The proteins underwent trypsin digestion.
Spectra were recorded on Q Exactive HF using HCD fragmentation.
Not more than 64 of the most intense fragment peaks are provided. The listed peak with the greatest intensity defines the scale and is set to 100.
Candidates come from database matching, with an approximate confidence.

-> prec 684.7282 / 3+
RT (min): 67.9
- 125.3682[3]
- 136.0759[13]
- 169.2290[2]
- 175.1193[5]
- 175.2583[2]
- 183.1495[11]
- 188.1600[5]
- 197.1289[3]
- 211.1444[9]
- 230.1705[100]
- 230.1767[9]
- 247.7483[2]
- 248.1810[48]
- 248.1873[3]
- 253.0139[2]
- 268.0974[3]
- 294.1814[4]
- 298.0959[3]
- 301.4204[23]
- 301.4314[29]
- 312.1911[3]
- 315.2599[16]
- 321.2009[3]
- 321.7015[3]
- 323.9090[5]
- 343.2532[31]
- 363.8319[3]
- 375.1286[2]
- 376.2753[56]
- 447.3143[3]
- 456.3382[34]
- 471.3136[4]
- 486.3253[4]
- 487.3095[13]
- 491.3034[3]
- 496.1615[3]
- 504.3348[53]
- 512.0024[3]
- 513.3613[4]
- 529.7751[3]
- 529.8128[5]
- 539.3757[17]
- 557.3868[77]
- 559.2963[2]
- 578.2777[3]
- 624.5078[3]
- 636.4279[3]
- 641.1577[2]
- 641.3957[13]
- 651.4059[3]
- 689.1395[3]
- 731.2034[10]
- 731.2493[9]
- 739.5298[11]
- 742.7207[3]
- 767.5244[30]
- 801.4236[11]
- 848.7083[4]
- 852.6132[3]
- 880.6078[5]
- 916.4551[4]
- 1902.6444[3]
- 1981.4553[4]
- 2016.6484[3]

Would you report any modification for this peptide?
Yes, the peptide has a TMT 6/10/11-plex tag on the N-terminus, carbamidomethylation on C10 and a TMT 6/10/11-plex tag on K13.

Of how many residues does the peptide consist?
Residue count: 13.

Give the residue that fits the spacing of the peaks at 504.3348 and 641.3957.
The gap equals 137.0609 and corresponds to histidine (H), which has a residue mass of 137.0589.

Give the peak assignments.
230.1705 (whole tag), 557.3868 (b3), 376.2753 (y1), 504.3348 (y2), 456.3382 (b2), 343.2532 (b1), 767.5244 (b5), 539.3757 (b3-H2O), 315.2599 (a1), 487.3095 (y2-NH3), 641.3957 (y3), 739.5298 (a5), 183.1495 (int. PL-CO), 801.4236 (y4), 211.1444 (int. PL), 880.6078 (b6), 294.1814 (int. LTP-H2O), 486.3253 (y2-H2O), 916.4551 (y5), 636.4279 (b4-H2O), 852.6132 (a6), 578.2777 (y7-NH3++), 312.1911 (int. LTP), 298.0959 (int. C(+57.02)H), 321.2009 (y3++)

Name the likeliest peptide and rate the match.
(+229.16)-ILTPLLQQDC(+57.02)HQK(+229.16)
Conf.: very high, 99%

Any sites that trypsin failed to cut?
No site was missed.

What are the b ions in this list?
b1, b2, b3, b5 and b6.

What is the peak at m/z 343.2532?
m/z 343.2532 is b1: the first residue (I), charge 1+.